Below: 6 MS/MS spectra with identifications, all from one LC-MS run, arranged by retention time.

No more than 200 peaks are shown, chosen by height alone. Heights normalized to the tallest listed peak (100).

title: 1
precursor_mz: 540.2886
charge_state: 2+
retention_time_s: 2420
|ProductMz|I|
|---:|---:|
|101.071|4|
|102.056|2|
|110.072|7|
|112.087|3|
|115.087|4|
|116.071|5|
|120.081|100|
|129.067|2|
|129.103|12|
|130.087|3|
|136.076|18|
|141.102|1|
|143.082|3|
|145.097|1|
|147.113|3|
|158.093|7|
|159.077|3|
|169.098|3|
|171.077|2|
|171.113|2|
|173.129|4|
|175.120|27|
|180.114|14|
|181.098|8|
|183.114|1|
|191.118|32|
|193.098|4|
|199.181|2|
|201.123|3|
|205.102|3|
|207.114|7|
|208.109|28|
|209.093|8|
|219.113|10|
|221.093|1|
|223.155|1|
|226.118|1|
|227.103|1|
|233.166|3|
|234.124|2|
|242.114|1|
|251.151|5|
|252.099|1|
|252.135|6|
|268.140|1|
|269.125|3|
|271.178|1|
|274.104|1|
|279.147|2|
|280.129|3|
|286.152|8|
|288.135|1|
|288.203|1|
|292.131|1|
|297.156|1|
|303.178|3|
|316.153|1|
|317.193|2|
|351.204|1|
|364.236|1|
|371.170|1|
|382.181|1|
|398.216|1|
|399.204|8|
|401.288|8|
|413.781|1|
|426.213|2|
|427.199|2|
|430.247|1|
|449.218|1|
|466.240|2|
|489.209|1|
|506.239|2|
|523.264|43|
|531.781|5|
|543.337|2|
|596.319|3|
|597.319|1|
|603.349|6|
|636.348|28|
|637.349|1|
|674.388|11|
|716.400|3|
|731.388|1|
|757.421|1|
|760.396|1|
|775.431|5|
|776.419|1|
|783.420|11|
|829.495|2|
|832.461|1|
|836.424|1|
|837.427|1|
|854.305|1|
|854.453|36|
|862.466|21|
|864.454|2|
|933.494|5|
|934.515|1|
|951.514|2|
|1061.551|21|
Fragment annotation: y1 +R at 175.120, y2 +Q at 303.178, y3 +Y at 466.240, y4 +G at 523.264, y5 +L at 636.348, y6 +F at 783.420, y7 +A at 854.453, y8 +P at 951.514, b2 +QP at 226.118, b3 +A at 297.156, y1-NH3 at 158.093, y2-NH3 at 286.152, y3-NH3 at 449.218, y4-NH3 at 506.239, b2-H2O at 208.109, b2-NH3 at 209.093, b3-H2O at 279.147, b3-NH3 at 280.129, b4-H2O at 426.213, b4-NH3 at 427.199, b6-H2O at 596.319, a1 at 101.071, PA-CO internal at 141.102, PA internal at 169.098, LG internal at 171.113, AF-CO internal at 191.118, GY-CO internal at 193.098, AF internal at 219.113, GY internal at 221.093, YQ internal at 292.131, imm R-NH3 at 112.087, imm F at 120.081, imm Y at 136.076, b6-H2O 13C at 597.319, y5 13C at 637.349
Peptide call: QPAFLGYQR
Chance of being right: 0.99
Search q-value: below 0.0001 | Observed mass: 1078.563 Da

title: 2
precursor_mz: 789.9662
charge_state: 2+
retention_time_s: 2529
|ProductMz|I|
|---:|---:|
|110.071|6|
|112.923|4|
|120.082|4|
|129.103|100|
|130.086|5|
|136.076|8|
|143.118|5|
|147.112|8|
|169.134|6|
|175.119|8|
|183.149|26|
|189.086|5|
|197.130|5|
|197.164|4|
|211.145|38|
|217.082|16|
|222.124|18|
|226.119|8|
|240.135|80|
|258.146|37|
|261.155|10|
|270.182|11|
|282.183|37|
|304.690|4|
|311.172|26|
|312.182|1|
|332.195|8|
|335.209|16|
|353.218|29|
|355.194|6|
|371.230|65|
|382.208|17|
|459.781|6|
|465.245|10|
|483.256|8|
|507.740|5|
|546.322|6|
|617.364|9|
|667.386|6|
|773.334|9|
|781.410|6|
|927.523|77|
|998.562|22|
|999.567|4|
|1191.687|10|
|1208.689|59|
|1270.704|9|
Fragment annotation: y1 +K at 147.112, y2 +N at 261.155, y3 +A at 332.195, y5 +TL at 546.322, y6 +A at 617.364, y9 +PVN at 927.523, y10 +A at 998.562, y12 +PL at 1208.689, b2 +EK at 258.146, b3 +L at 371.230, y1-H2O at 129.103, y1-NH3 at 130.086, y12-NH3 at 1191.687, b2-H2O at 240.135, b3-H2O at 353.218, PV-CO internal at 169.134, LP-CO internal at 183.149, PV internal at 197.130, LP internal at 211.145, PLA internal at 282.183, PVN internal at 311.172, APVN internal at 382.208, PVNAT internal at 483.256, y10 13C at 999.567
Peptide call: EKLPLAPVNATLANK
Chance of being right: 0.99
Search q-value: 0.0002 | Observed mass: 1577.918 Da

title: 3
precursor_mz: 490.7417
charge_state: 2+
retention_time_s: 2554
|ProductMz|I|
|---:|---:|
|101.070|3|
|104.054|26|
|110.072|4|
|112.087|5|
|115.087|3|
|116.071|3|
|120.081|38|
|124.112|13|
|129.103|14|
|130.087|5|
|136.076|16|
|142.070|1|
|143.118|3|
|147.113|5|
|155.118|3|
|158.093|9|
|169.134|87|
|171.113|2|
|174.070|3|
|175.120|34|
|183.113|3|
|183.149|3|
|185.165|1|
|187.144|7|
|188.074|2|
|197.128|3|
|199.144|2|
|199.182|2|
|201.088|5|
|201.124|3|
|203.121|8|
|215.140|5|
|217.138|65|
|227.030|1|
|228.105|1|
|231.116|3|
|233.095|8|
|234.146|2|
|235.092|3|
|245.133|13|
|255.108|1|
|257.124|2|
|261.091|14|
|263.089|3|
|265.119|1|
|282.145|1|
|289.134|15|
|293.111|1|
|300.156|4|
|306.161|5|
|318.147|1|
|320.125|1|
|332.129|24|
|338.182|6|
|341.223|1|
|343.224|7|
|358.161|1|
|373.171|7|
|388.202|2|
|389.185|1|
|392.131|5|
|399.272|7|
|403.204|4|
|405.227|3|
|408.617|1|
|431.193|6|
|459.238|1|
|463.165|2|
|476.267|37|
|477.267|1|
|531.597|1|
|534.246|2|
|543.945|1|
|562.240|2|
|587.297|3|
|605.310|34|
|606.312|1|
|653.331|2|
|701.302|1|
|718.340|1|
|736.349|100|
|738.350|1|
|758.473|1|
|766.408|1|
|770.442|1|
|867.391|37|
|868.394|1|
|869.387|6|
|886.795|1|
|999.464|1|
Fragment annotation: y1 +R at 175.120, y2 +M at 306.161, y3 +V at 405.227, y4 +A at 476.267, y5 +E at 605.310, y6 +M at 736.349, y7 +M at 867.391, b2 +IM at 245.133, y1-NH3 at 158.093, y2-NH3 at 289.134, y3-NH3 at 388.202, y4-NH3 at 459.238, y5-H2O at 587.297, y6-H2O at 718.340, b3-H2O at 358.161, a2 at 217.138, AV-CO internal at 143.118, AV internal at 171.113, EA internal at 201.088, VM-CO internal at 203.121, VM internal at 231.116, ME-CO internal at 233.095, MM-CO internal at 235.092, ME internal at 261.091, MM internal at 263.089, EAV-H2O internal at 282.145, EAV internal at 300.156, MEA internal at 332.129, MME internal at 392.131, imm M at 104.054, imm R-NH3 at 112.087, y4 13C at 477.267, y5 13C at 606.312, y7 13C at 868.394
Peptide call: IMMEAVMR
Chance of being right: 0.99
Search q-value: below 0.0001 | Observed mass: 979.469 Da

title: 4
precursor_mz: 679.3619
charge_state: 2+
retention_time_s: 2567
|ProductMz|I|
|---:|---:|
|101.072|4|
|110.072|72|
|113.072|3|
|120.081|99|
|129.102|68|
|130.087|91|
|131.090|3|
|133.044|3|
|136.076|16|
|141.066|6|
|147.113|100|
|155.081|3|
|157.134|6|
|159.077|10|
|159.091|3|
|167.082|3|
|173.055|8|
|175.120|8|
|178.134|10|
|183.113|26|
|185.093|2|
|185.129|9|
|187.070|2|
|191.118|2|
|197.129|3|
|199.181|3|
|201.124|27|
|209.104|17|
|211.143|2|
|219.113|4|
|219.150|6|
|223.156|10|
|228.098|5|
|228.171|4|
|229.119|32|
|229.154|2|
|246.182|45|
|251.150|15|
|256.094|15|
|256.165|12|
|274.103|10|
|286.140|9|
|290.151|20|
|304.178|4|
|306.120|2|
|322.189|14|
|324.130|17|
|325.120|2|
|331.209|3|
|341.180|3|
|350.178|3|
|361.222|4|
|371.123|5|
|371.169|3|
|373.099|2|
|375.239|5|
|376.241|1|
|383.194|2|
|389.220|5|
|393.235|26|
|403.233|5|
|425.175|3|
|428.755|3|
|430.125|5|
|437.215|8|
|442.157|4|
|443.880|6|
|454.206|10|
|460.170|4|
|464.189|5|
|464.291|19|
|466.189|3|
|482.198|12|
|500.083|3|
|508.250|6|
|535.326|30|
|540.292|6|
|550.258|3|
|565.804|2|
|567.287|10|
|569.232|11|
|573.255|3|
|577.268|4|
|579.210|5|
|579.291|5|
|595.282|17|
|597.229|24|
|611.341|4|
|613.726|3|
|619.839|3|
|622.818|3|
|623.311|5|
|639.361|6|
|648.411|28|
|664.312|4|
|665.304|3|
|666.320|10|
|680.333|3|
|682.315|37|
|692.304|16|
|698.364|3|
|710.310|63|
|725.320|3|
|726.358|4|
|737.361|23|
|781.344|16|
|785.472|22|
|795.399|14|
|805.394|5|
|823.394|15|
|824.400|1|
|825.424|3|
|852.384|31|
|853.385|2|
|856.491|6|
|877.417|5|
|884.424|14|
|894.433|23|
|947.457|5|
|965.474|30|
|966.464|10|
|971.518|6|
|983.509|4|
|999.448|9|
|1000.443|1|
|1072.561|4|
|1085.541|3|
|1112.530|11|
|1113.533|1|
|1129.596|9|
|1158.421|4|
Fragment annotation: y1 +K at 147.113, y2 +V at 246.182, y4 +AF at 464.291, y5 +A at 535.326, y6 +I at 648.411, y7 +H at 785.472, y7++ at 393.235, y8 +A at 856.491, y8++ at 428.755, y9 +D at 971.518, y10 +T at 1072.561, y11 +G at 1129.596, y12++ +D at 622.818, b2 +LD at 229.119, b3 +G at 286.140, b6 +TDA at 573.255, b7 +H at 710.310, b8 +I at 823.394, b9 +A at 894.433, b10 +A at 965.474, b11 +F at 1112.530, y1-H2O at 129.102, y1-NH3 at 130.087, y2-H2O at 228.171, y2-NH3 at 229.154, y3-H2O at 375.239, b7-H2O at 692.304, b8-H2O at 805.394, b10-H2O at 947.457, a2 at 201.124, a7 at 682.315, a8 at 795.399, GT-H2O internal at 141.066, IA-CO internal at 157.134, GT internal at 159.077, DG internal at 173.055, IA internal at 185.129, DA internal at 187.070, AF-CO internal at 191.118, AH internal at 209.104, AF internal at 219.113, HI-CO internal at 223.156, HI internal at 251.150, DGT-H2O internal at 256.094, IAA internal at 256.165, DGT internal at 274.103, AAF internal at 290.151, AHI internal at 322.189, DAH internal at 324.130, AAFV internal at 389.220, IAAF internal at 403.233, DAHI internal at 437.215, imm H at 110.072, imm F at 120.081, y1-NH3 13C at 131.090, y3-H2O 13C at 376.241, b8 13C at 824.400, b11 13C at 1113.533
Peptide call: LDGTDAHIAAFVK
Chance of being right: 0.99
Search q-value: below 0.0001 | Observed mass: 1356.709 Da

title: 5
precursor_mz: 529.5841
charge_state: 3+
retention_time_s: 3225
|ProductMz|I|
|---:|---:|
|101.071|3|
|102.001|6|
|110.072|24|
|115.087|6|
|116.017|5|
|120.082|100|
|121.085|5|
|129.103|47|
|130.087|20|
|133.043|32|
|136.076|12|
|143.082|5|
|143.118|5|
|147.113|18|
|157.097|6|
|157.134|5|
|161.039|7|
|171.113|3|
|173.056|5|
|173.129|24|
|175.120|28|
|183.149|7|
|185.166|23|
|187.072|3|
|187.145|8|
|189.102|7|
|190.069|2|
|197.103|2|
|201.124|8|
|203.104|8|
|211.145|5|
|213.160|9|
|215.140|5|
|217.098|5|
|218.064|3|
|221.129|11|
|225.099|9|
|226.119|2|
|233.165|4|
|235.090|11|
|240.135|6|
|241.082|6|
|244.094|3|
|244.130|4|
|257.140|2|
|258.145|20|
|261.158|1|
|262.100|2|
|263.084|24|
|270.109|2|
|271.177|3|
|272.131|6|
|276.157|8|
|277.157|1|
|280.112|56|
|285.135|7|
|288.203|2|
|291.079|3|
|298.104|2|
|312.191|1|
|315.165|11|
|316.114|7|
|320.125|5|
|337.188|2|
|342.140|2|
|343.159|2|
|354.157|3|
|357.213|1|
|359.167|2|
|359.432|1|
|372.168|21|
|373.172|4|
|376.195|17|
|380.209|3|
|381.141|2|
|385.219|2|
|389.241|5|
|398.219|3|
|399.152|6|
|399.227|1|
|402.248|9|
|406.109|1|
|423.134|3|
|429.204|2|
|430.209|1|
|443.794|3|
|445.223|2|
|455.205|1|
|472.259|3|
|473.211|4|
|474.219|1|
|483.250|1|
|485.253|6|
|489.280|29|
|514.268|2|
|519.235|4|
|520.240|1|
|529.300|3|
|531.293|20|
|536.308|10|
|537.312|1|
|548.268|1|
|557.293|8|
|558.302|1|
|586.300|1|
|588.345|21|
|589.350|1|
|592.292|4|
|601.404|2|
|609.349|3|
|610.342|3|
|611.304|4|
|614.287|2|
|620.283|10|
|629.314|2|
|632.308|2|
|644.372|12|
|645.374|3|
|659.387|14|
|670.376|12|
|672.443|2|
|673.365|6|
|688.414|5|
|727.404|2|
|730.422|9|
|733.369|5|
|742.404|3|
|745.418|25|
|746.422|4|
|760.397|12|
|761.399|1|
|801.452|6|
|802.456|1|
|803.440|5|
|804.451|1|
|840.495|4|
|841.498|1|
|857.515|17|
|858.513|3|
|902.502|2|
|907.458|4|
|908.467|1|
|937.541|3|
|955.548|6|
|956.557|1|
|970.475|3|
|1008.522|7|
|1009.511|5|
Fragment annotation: y1 +K at 147.113, y2 +E at 276.157, y3 +I at 389.241, y4 +F at 536.308, y5 +H at 673.365, y5++ at 337.188, y6 +S at 760.397, y7 +F at 907.458, y8 +T at 1008.522, b3 +C[Carbamidomethyl]FD at 423.134, y1-H2O at 129.103, y1-NH3 at 130.087, y2-H2O at 258.145, y6-H2O at 742.404, y7-H2O++ at 445.223, a1 at 133.043, a2 at 280.112, FDG internal at 320.125, FSH-H2O internal at 354.157, FSH internal at 372.168, DGVT internal at 373.172, HFI internal at 398.219, SHFI internal at 485.253, FSHF internal at 519.235, imm H at 110.072, imm F at 120.082, imm F 13C at 121.085, y2 13C at 277.157, FSHF internal 13C at 520.240, y4 13C at 537.312, y6 13C at 761.399, y7 13C at 908.467
Peptide call: C[Carbamidomethyl]FDGVTFSHFIEK
Chance of being right: 0.99
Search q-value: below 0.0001 | Observed mass: 1585.730 Da
Likely interfering peptide: IKDEALIAAAVLSNR (3+), giving y1 at 175.120, b3 at 357.213, y3 at 376.195, y4 at 489.280, b5 at 557.293, y5 at 588.345, y6 at 659.387, b6 at 670.376, y7 at 730.422

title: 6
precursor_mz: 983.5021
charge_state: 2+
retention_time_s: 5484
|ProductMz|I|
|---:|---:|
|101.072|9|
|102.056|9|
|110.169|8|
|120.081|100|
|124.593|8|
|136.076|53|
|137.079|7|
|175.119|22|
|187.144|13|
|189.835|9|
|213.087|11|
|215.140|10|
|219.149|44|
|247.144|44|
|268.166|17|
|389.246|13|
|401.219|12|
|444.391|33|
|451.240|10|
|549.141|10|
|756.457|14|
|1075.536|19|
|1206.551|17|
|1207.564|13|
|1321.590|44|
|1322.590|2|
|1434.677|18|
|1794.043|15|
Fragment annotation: y1 +R at 175.119, y3 +LT at 389.246, y9 at 1075.536, y11 +DM at 1321.590, y12 +L at 1434.677, b2 +FV at 247.144, b4-H2O at 401.219, a2 at 219.149, TL-CO internal at 187.144, TL internal at 215.140, imm E at 102.056, imm F at 120.081, y11 13C at 1322.590
Peptide call: FVATLLDMGEEIEELTR
Chance of being right: 0.90
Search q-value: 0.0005 | Observed mass: 1964.990 Da

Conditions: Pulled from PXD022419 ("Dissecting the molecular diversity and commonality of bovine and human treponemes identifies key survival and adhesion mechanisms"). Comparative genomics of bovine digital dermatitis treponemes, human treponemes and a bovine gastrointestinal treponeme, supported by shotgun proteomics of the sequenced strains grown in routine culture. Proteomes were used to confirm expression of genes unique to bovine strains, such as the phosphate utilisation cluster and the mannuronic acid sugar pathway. Recorded for this sample: material: cell pellet. Protease used: trypsin. Spectrometer: Q Exactive.